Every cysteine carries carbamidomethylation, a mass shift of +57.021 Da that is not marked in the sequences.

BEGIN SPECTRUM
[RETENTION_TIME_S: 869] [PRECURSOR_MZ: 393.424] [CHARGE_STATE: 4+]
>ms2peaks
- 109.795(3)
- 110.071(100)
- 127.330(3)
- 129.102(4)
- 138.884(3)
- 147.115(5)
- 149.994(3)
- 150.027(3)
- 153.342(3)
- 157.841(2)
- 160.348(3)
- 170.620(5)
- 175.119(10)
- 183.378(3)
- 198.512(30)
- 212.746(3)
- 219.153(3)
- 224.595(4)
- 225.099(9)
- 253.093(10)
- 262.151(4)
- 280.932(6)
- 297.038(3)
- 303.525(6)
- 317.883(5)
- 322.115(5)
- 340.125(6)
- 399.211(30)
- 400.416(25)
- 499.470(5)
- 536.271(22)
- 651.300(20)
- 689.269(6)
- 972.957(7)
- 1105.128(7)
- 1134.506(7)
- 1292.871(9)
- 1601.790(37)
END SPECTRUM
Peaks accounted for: 110.071 imm. H; 399.211 y_3; 536.271 y_4; 651.300 y_5; 253.093 int(DH); 175.119 y_1; 225.099 int(SH); 340.125 int(SDH); 322.115 int(SDH-H2O); 262.151 y_2
Top candidate: LSDHQDSHDHHSR 0.90
Monoisotopic mass: 1569.6669 Da
Matched intensity: 52%
Source protein: Tropomyosin, putative (G4LV43)
Residues: 71-83
Precursor neutral mass: 1569.667 Da

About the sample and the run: The sample analysed here came from Schistosoma mansoni. The proteins had been digested by trypsin.